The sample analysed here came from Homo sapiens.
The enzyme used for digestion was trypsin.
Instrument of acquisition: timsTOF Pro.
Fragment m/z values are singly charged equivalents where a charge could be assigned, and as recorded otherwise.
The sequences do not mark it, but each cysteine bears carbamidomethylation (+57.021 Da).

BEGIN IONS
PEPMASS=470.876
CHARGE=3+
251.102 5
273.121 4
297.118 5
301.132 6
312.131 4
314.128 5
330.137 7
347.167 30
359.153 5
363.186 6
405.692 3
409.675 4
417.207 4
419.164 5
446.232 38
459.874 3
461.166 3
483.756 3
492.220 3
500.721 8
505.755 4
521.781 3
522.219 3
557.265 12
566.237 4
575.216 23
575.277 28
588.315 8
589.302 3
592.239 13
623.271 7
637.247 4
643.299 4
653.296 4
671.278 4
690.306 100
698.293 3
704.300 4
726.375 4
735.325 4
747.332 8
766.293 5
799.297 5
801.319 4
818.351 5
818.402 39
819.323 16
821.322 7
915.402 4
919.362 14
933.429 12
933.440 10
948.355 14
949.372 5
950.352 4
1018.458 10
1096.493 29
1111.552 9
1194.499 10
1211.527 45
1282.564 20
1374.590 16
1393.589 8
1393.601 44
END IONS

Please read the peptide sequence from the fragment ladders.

Charge 3+ and m/z 470.876 put the neutral mass of the precursor at 1409.606 Da.

y ions read from the C-terminal end; the starting point is water plus a proton (19.018):
y? 347.167: +328.149 = an unread stretch
y? 446.232: +99.065 = V
y? 575.277: +129.045 = E
y? 690.306: +115.029 = D
y? 818.402: +128.096 = K
y? 933.429: +115.027 = D
y? 1096.493: +163.064 = Y
y? 1211.527: +115.034 = D
y? 1282.564: +71.037 = A
Remainder from the last y ion to MH+: 128.05 = Q

Partial sequence: QADYDKDEV[gap 328.149].

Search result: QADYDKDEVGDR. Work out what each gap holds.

328.149: GDR, 328.150 by calculation
Calculated mass 1409.606 Da; observed 1409.606 Da.

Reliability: 0.99
Annotated peaks: 690.306 = y6, 1211.527 = y10, 818.402 = y7, 446.232 = y4, 347.167 = y3, 1096.493 = y9, 575.277 = y5, 575.216 = b5-H2O, 1282.564 = y11, 819.323 = b7-NH3, 948.355 = b8-NH3, 933.429 = y8, 557.265 = y5-H2O, 1194.499 = y10-NH3, 330.137 = y3-NH3, 297.118 = b3-H2O, 915.402 = y8-H2O, 273.121 = y2-NH3, 704.300 = b6-NH3, 409.675 = b7-H2O²⁺, 522.219 = internal DYDK, 461.166 = b4-NH3